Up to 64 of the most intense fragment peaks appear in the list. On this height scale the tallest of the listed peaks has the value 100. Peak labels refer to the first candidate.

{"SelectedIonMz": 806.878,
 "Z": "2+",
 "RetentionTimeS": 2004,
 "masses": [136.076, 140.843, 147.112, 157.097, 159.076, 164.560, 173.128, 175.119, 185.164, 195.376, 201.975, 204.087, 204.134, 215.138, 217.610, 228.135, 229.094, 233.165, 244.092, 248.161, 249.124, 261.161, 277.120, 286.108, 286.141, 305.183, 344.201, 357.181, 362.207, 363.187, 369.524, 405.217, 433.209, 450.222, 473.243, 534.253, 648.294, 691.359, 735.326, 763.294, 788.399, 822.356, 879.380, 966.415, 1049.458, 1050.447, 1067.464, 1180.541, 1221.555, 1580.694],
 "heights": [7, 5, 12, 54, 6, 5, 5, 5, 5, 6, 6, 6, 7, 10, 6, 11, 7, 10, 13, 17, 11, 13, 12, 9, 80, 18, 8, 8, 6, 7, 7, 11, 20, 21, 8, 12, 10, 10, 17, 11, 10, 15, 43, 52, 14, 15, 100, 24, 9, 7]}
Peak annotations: 147.112 -> y1; 157.097 -> b2; 204.134 -> y2; 215.138 -> int IT; 229.094 -> int NN; 233.165 -> int FI-CO; 244.092 -> int NE; 249.124 -> int EF-CO; 261.161 -> int FI; 277.120 -> int EF; 286.141 -> b3; 362.207 -> int FIT; 433.209 -> b4; 534.253 -> y5; 648.294 -> y6; 735.326 -> y7; 822.356 -> y8; 879.380 -> y9; 966.415 -> y10; 1049.458 -> y11-H2O; 1050.447 -> y11-NH3; 1067.464 -> y11; 1180.541 -> y12
Likeliest peptide: GVEFITSGSSNNESGK
Conf.: very strong, 99%
Modified residues: none
Chemical formula: C66H105N19O28
Share of listed intensity explained: 70%
Backbone bonds with an ion: 12 of 15
Residues whose order the peaks leave open: G1-V2, N12-S14

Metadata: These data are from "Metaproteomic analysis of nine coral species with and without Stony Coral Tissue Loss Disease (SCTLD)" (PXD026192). Metaproteomic survey of the coral holobiont in nine reef-building coral species sampled as apparently healthy colonies or colonies with Stony Coral Tissue Loss Disease (SCTLD), to find molecular traits of disease progression shared across species. The runs here cover six species. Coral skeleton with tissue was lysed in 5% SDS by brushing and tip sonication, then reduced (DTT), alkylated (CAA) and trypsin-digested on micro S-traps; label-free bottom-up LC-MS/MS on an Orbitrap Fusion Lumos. Proteins were cut into peptides with trypsin. The experiment used Orbitrap Fusion Lumos as its mass spectrometer.